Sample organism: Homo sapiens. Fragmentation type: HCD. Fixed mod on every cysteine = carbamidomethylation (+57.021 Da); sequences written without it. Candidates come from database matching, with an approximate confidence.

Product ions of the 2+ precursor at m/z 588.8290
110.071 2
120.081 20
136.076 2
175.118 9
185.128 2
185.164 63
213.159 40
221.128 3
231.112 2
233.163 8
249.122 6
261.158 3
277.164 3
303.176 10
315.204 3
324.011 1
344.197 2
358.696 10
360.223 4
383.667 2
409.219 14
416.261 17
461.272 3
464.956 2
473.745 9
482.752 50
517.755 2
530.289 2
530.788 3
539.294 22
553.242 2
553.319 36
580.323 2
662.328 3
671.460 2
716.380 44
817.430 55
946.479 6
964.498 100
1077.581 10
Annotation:
110.071 imm. H
120.081 imm. F
136.076 imm. Y
175.118 y1
185.164 a2
213.159 b2
221.128 internal-FT-CO
231.112 internal-FT-H2O
233.163 internal-LF-CO
249.122 internal-FT
261.158 internal-LF
277.164 y4^2+
303.176 y2
358.696 y5^2+
360.223 b3
409.219 y6^2+
416.261 y3
461.272 b4
473.745 y7-H2O^2+
482.752 y7^2+
530.289 y8-H2O^2+
539.294 y8^2+
553.319 y4
716.380 y5
817.430 y6
946.479 y7-H2O
964.498 y7
1077.581 y8
ID: VLFTYHLQR (very high, 99%)
Mods: none; Molecular formula: C56H85N15O13; Error: -1.4 ppm; Organism: Homo sapiens